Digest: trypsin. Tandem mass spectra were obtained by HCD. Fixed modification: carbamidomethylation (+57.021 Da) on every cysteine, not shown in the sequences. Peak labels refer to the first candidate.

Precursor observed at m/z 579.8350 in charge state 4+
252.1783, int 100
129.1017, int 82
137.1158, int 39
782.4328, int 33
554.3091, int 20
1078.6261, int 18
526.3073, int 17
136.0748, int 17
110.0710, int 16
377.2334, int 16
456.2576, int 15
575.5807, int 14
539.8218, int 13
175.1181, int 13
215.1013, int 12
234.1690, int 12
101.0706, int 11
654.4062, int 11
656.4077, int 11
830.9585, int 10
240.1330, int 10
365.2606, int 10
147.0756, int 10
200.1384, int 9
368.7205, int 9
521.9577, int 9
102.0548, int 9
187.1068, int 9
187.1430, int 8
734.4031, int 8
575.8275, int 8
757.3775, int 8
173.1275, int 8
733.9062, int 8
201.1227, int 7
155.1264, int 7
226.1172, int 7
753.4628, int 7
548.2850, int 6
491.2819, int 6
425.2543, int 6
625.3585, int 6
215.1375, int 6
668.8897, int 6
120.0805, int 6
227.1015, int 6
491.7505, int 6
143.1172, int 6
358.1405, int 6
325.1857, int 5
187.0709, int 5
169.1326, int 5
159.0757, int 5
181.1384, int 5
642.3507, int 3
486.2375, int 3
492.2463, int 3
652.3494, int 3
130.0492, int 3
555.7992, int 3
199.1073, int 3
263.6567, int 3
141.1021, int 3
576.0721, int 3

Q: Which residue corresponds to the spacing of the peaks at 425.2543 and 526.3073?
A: Between the peaks lies a gap of 101.0530, matching threonine (T), for which the residue mass is 101.0477.

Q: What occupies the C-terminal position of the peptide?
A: R = arginine.

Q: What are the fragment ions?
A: 175.1181 is y1 +R, 425.2543 is y3 +HL, 526.3073 is y4 +T, 263.6567 is y4²⁺, 654.4062 is y5 +K, 1078.6261 is y9, 539.8218 is y9²⁺, 733.9062 is y12²⁺ +MEK, 830.9585 is y14²⁺ +PP, 554.3091 is y14³⁺, 200.1384 is b2 +KA, 656.4077 is b6, 753.4628 is b7 +P, 377.2334 is b7²⁺, 491.2819 is b9²⁺ +PM, 555.7992 is b10²⁺ +E, 782.4328 is b14²⁺, 521.9577 is b14³⁺, 368.7205 is b7-NH3²⁺, 575.5807 is prec-NH3⁴⁺, 358.1405 is internal-PME, 486.2375 is internal-PMEK, 102.0548 is imm(E), 110.0710 is imm(H), 575.8275 is prec-NH3⁴⁺ 13C, 734.4031 is y12²⁺ 13C

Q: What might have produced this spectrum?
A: KAKKEAPPMEKPEVVKTHLR
Certainty: 99%
Could also be: none

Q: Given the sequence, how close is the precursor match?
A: Calculated m/z: 579.8360; error: -1.7 ppm.